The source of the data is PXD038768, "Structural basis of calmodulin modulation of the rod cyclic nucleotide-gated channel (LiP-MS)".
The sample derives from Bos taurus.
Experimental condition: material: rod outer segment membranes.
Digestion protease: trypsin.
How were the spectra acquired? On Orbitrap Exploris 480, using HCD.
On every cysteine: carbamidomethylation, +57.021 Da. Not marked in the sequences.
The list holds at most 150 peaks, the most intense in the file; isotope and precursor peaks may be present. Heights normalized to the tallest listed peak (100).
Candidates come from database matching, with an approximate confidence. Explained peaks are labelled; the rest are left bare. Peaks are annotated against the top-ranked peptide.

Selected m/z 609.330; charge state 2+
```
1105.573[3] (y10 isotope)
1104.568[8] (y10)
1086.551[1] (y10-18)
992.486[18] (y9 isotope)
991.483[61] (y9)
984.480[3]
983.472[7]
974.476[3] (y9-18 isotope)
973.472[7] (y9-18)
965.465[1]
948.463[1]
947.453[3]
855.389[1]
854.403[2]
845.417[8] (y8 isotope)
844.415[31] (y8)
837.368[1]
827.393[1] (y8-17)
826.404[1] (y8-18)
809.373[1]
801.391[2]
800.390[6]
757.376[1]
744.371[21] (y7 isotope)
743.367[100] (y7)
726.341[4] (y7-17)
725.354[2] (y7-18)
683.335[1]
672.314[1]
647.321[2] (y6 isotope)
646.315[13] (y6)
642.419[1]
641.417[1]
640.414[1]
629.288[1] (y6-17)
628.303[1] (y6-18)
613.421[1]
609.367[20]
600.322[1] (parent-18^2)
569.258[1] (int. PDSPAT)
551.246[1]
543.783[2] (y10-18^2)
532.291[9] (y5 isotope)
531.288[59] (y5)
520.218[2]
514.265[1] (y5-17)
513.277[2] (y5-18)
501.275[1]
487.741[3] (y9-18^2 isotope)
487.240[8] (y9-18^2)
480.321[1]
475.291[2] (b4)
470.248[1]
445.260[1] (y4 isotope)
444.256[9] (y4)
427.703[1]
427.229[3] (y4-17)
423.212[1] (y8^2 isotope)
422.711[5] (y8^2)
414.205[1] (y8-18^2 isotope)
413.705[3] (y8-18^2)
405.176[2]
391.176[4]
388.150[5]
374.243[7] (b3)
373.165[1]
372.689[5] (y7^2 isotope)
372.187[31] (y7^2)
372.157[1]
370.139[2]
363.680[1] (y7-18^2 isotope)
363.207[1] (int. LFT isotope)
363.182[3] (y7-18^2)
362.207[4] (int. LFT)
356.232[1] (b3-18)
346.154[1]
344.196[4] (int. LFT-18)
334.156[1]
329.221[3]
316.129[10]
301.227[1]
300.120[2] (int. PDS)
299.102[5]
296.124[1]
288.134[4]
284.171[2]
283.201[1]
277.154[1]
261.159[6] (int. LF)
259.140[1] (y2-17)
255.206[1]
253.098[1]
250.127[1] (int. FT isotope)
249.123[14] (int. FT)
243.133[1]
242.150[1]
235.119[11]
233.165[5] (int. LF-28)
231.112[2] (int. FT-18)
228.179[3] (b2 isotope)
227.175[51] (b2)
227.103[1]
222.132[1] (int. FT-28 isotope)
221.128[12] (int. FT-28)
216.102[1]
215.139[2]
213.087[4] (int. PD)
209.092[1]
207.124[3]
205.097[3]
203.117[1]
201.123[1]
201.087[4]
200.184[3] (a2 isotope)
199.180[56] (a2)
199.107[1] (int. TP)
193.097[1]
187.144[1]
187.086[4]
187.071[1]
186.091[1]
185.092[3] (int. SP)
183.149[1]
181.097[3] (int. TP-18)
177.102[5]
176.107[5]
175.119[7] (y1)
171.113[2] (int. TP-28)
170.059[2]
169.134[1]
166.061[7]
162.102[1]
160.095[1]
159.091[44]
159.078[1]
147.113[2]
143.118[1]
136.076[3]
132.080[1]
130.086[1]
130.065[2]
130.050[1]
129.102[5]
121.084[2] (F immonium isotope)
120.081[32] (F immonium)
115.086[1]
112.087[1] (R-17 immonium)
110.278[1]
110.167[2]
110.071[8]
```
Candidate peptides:
1) ILFTPDSPATR, probability 0.99
Modified residues: none; Theoretical neutral mass: 1216.6452 Da; Intensity explained: 74%; Bonds covered: 8 of 10; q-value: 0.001; Organism: Bos taurus